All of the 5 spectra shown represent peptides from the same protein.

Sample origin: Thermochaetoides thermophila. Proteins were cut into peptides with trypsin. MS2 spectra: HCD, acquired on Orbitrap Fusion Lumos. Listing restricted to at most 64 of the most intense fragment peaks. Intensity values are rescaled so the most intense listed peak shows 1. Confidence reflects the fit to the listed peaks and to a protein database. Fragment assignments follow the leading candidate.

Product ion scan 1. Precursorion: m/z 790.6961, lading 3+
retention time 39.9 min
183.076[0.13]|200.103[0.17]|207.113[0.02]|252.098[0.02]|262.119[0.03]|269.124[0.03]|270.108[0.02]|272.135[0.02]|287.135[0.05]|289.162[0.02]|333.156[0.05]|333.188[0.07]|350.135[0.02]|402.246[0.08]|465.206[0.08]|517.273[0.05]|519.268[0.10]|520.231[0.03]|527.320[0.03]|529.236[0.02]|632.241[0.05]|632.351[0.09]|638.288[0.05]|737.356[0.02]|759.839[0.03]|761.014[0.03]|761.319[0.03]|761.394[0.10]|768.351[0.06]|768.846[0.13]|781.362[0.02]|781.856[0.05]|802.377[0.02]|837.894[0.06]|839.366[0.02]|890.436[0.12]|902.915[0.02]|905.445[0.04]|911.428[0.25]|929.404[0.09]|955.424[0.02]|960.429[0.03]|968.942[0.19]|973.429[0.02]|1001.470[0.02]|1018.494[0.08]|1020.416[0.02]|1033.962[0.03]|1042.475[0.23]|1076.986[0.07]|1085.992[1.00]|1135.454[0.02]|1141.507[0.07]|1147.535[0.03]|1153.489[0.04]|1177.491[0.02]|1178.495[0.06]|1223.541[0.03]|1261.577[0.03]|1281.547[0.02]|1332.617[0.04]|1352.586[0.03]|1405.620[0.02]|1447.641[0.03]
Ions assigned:
333.188  y3
519.268  y4
632.351  y5
761.394  y6
890.436  y7
1018.494  y8
1147.535  y9
1261.577  y10
1332.617  y11
1447.641  y12
802.377  y13²⁺
837.894  y14²⁺
911.428  y15²⁺
968.942  y16²⁺
1042.475  y17²⁺
1085.992  y18²⁺
200.103  b2
287.135  b3
1223.541  b11
1352.586  b12
1001.470  y8-NH3
902.915  y15-NH3²⁺
960.429  y16-NH3²⁺
1033.962  y17-NH3²⁺
1076.986  y18-H2O²⁺
1141.507  y19-NH3²⁺
183.076  b2-NH3
269.124  b3-H2O
270.108  b3-NH3
272.135  int(RD)
350.135  int(SFD)
Interpretation: AQSFDFARDANEQEELWSAR
Confidence: almost certain

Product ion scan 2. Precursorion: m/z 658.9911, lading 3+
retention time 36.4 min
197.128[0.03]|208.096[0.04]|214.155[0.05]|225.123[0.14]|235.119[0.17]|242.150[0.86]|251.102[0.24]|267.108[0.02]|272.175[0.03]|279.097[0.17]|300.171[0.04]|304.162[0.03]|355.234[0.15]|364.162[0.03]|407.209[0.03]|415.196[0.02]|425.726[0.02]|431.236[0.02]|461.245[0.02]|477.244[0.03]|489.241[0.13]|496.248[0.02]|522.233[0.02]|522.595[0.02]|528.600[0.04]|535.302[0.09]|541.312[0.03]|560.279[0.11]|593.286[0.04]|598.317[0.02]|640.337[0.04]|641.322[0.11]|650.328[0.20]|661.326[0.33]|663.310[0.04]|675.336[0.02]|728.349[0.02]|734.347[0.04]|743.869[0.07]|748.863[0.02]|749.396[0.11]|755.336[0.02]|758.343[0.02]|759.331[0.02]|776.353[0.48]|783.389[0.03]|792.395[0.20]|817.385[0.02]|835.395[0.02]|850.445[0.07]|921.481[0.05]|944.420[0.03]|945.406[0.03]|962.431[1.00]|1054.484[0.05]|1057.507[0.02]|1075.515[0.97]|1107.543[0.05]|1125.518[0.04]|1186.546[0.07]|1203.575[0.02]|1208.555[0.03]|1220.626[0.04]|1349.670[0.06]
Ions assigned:
535.302  y4
650.328  y5
749.396  y6
850.445  y7
425.726  y7²⁺
921.481  y8
461.245  y8²⁺
1107.543  y10
1220.626  y11
1349.670  y12
675.336  y12²⁺
743.869  y13²⁺
792.395  y14²⁺
528.600  y14³⁺
279.097  b2
755.336  b6
1054.484  b9
1125.518  b10
783.389  y14-H2O²⁺
1208.555  b11-H2O
251.102  a2
364.162  int(PHE)
477.244  int(LPHE)
663.310  int(PHELGE)
Interpretation: DYLPHELGEATVDTMRK
Confidence: almost certain

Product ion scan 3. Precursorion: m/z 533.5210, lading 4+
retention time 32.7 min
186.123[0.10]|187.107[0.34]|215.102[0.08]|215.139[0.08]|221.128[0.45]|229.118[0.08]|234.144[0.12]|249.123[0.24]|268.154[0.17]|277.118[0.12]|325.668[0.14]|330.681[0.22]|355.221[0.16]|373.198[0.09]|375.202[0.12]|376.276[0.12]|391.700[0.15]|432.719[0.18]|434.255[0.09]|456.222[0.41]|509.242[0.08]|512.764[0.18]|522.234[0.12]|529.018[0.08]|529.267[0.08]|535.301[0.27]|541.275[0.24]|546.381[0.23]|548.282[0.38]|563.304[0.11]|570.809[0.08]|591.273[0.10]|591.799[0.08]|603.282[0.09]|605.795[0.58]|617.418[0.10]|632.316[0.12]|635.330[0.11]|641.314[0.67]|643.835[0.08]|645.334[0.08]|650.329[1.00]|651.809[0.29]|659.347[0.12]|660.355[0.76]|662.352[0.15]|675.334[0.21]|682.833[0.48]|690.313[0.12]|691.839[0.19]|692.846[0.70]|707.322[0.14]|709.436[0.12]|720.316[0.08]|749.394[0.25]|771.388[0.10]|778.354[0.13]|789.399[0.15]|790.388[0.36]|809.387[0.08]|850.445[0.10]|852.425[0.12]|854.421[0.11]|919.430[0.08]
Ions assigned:
434.255  y3
535.301  y4
268.154  y4²⁺
650.329  y5
325.668  y5²⁺
749.394  y6
375.202  y6²⁺
850.445  y7
675.334  y12²⁺
548.282  b4
645.334  b5
391.700  b6²⁺
456.222  b7²⁺
512.764  b8²⁺
541.275  b9²⁺
605.795  b10²⁺
641.314  b11²⁺
691.839  b12²⁺
632.316  y5-H2O
682.833  b12-H2O²⁺
529.018  p-H2O⁴⁺
529.267  p-NH3⁴⁺
187.107  int(VD-CO)
215.102  int(VD)
Interpretation: RDYLPHELGEATVDTMRK
Confidence: almost certain
Probably co-isolated: TFKDLGM[+15.9949]EPTDISK/3 at m/z 533.26, with y2 234.144, b2 249.123, y5 563.304, y6 660.355, b6 662.352, y7 789.399, b7 809.387

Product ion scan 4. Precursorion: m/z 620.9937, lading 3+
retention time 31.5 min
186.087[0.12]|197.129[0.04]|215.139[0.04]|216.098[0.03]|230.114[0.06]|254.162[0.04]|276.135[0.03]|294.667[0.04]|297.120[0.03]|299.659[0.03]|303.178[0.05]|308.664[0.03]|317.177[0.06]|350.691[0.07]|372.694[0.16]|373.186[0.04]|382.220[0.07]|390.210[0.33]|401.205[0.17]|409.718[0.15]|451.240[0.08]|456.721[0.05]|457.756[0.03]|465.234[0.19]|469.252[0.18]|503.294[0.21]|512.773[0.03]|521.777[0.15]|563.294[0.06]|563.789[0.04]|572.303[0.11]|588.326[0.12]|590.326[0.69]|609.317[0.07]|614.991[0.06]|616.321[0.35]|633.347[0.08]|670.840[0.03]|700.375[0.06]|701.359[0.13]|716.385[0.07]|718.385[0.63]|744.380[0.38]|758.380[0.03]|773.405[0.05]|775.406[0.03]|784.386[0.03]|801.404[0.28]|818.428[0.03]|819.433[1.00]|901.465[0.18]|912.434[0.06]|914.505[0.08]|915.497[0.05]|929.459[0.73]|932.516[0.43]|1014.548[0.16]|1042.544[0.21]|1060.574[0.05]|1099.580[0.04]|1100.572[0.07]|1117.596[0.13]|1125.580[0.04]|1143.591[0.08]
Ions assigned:
303.178  y2
390.210  y3
503.294  y4
590.326  y5
718.385  y6
819.433  y7
932.516  y8
1060.574  y9
1117.596  y10
254.162  b2
382.220  b4
469.252  b5
616.321  b6
308.664  b6²⁺
744.380  b7
372.694  b7²⁺
801.404  b8
401.205  b8²⁺
929.459  b9
465.234  b9²⁺
1042.544  b10
521.777  b10²⁺
1143.591  b11
572.303  b11²⁺
373.186  y3-NH3
700.375  y6-H2O
701.359  y6-NH3
350.691  y6-H2O²⁺
914.505  y8-H2O
915.497  y8-NH3
457.756  y8-H2O²⁺
1099.580  y10-H2O
1100.572  y10-NH3
451.240  b5-H2O
299.659  b6-H2O²⁺
912.434  b9-NH3
456.721  b9-NH3²⁺
512.773  b10-H2O²⁺
1125.580  b11-H2O
563.294  b11-H2O²⁺
563.789  b11-NH3²⁺
670.840  b13-H2O²⁺
588.326  a6
716.385  a7
773.405  a8
901.465  a9
1014.548  a10
614.991  p-H2O³⁺
186.087  int(QG)
197.129  int(LT-H2O)
215.139  int(LT)
216.098  int(QS)
230.114  int(TQ)
276.135  int(FQ)
Interpretation: RPGASFQGQLTQSISQR
Confidence: almost certain

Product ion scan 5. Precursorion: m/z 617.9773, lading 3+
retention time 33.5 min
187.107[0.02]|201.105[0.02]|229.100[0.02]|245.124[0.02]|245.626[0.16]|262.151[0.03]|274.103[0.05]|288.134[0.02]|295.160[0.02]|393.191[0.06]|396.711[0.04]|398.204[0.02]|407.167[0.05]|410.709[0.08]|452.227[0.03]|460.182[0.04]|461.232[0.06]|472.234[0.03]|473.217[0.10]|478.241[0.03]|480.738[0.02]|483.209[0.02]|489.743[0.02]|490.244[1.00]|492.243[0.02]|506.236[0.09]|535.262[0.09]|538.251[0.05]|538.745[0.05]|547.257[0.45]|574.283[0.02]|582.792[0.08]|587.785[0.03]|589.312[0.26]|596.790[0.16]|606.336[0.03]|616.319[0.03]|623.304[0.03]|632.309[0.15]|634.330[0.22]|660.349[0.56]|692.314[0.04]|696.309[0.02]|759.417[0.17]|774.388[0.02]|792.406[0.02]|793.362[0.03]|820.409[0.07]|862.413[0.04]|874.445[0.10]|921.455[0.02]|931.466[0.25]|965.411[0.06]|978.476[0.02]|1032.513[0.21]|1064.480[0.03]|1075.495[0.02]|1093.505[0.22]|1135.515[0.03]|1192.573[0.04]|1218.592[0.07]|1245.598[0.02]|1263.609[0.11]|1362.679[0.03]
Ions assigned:
262.151  y2
393.191  y3
490.244  y4
245.626  y4²⁺
589.312  y5
295.160  y5²⁺
660.349  y6
759.417  y7
874.445  y8
931.466  y9
1032.513  y10
1218.592  y11
862.413  y16²⁺
398.204  b4
535.262  b5
634.330  b6
820.409  b7
410.709  b7²⁺
921.455  b8
461.232  b8²⁺
978.476  b9
489.743  b9²⁺
1093.505  b10
547.257  b10²⁺
1192.573  b11
596.790  b11²⁺
1263.609  b12
632.309  b12²⁺
1362.679  b13
245.124  y2-NH3
472.234  y4-H2O
473.217  y4-NH3
616.319  b6-H2O
452.227  b8-H2O²⁺
480.738  b9-H2O²⁺
1075.495  b10-H2O
538.251  b10-H2O²⁺
538.745  b10-NH3²⁺
587.785  b11-H2O²⁺
1245.598  b12-H2O
623.304  b12-H2O²⁺
606.336  a6
201.105  int(PM-CO)
229.100  int(PM)
274.103  int(TGD)
288.134  int(WT)
407.167  int(PGDH)
460.182  int(WTGD)
506.236  int(PGDHV)
692.314  int(PGDHVW)
Interpretation: KPGDHVWTGDVAVPMSR
Confidence: almost certain

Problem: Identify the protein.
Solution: D-lactate dehydrogenase (cytochrome) (CTHT_0073400, G0SHU4, Chaetomium thermophilum).

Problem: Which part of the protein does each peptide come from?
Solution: RPGASFQGQLTQSISQR (54-70), AQSFDFARDANEQEELWSAR (444-463), KPGDHVWTGDVAVPMSR (475-491), RDYLPHELGEATVDTMRK (564-581), DYLPHELGEATVDTMRK (565-581).

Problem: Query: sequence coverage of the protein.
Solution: Out of 611 residues, 72; that is 12%.